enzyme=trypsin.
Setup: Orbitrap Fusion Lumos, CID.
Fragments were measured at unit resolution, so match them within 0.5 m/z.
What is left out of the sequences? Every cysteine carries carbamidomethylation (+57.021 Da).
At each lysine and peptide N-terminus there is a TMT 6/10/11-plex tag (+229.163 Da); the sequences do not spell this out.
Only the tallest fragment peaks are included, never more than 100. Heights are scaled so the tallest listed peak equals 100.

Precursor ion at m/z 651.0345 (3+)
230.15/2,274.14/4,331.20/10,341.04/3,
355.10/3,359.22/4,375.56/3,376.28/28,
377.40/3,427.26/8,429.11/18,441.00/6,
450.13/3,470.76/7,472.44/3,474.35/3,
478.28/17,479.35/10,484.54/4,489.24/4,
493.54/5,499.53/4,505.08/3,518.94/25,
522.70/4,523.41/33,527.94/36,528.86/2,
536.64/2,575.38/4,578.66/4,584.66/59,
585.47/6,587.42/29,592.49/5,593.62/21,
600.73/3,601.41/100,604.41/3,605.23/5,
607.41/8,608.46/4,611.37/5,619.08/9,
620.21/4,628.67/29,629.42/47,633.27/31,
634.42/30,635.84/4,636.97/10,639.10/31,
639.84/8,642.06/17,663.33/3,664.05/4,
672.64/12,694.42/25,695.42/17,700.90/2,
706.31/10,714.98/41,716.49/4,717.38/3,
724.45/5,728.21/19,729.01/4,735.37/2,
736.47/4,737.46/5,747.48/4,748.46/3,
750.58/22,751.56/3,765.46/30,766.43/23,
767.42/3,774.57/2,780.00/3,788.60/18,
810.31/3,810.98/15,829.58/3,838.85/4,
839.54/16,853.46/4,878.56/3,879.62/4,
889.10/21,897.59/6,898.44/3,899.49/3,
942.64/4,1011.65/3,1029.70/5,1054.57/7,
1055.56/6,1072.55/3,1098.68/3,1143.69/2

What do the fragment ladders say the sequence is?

The precursor ion at m/z 651.0345 carries charge 3+, so its neutral mass is 1950.082 Da.

Reading from the C-terminal end, the y series starts at water plus a proton (19.018):
y1 376.28: +357.26 = K(+229.16)
y2 523.41: +147.13 = F
y4 750.58: +227.17 = perhaps A + R, or L/I + N, or Q + V (order unknown)
y5 897.59: +147.01 = F
y6 1011.65: +114.06 = N
y7 1098.68: +87.03 = S
MH+ minus the last y ion: 852.41 = a gap, not read here

In the b series, reading runs from the N-terminus and begins at a proton (1.007):
b2 474.35: +473.34 = perhaps D + E, or F + P, or L/I + M, or M(+15.99) + P, after taking off the terminal +229.16 (order unknown)
b3 611.37: +137.02 = H
b4 724.45: +113.08 = L/I
b5 853.46: +129.01 = E
b7 1054.57: +201.11 = perhaps N + S (order unknown)

These singly charged ions give only part of the sequence: [473.34]HLESNF[227.17]FK. L = Leu or Ile.

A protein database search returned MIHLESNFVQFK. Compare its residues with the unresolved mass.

473.34 Da is (tmt)-MI, whose residues add up to 473.287.
227.17 Da is VQ, whose residues add up to 227.127.
Peptide mass: 1950.080 Da (calculated).

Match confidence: 0.99
Peak annotations: 376.28 (y1), 377.40 (y1 13C), 427.26 (b5^2), 474.35 (b2), 518.94 (b7-H2O^2), 523.41 (y2), 527.94 (b7^2), 601.41 (b8^2), 611.37 (b3), 633.27 (y3-H2O), 642.06 (b9-H2O^2), 714.98 (b10^2), 724.45 (b4), 750.58 (y4), 751.56 (y4 13C), 788.60 (b11^2), 853.46 (b5), 897.59 (y5), 898.44 (y5 13C), 1011.65 (y6), 1054.57 (b7), 1098.68 (y7)